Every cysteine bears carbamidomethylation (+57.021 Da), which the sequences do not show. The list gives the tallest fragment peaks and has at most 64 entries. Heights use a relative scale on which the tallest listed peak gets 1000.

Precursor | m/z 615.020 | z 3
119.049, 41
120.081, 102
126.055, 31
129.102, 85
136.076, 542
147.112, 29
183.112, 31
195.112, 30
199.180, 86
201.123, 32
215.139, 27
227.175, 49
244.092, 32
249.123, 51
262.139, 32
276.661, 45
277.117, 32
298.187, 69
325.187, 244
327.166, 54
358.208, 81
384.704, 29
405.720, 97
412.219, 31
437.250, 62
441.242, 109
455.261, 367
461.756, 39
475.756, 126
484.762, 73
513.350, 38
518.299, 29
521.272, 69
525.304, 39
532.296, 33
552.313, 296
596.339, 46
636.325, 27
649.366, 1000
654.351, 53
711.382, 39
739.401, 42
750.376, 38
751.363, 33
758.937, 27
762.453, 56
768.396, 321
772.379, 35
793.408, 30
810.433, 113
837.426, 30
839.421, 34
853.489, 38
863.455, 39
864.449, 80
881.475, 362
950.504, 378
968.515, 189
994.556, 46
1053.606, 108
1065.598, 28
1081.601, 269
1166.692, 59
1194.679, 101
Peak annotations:
m/z 129.10: y1-H2O
m/z 147.11: y1
m/z 183.11: internal LS-H2O
m/z 195.11: internal PP
m/z 199.18: internal LL-CO
m/z 201.12: internal LS
m/z 227.18: internal LL
m/z 276.66: y6^2+
m/z 298.19: b2
m/z 325.19: y7^2+
m/z 358.21: y4
m/z 384.70: b8^2+
m/z 441.24: b9^2+
m/z 455.26: y5
m/z 475.76: b10-H2O^2+
m/z 484.76: b10^2+
m/z 532.30: b11-H2O^2+
m/z 552.31: y6
m/z 649.37: y7
m/z 654.35: b6
m/z 711.38: b7
m/z 751.36: b8-NH3
m/z 762.45: y8
m/z 768.40: b8
m/z 853.49: a9
m/z 864.45: b9-NH3
m/z 881.48: b9
m/z 950.50: b10-H2O
m/z 968.52: b10
m/z 1053.61: a11
m/z 1081.60: b11
m/z 1166.69: a12
m/z 1194.68: b12
Sequence: (ac)-VRPASTGGLSLLPPPPGGK (99%)
Modifications: acetylation on the N-terminus; Formula: C83H139N23O24; Calculated mass: 1842.0363 Da; Bond coverage: 12 of 18; Precursor neutral mass: 1842.038 Da; Order taken from the database: V1-R2, P3-T6, P16-G18

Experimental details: The material is from Homo sapiens. Enzyme used for proteolysis: trypsin. The experiment used HCD for fragmentation.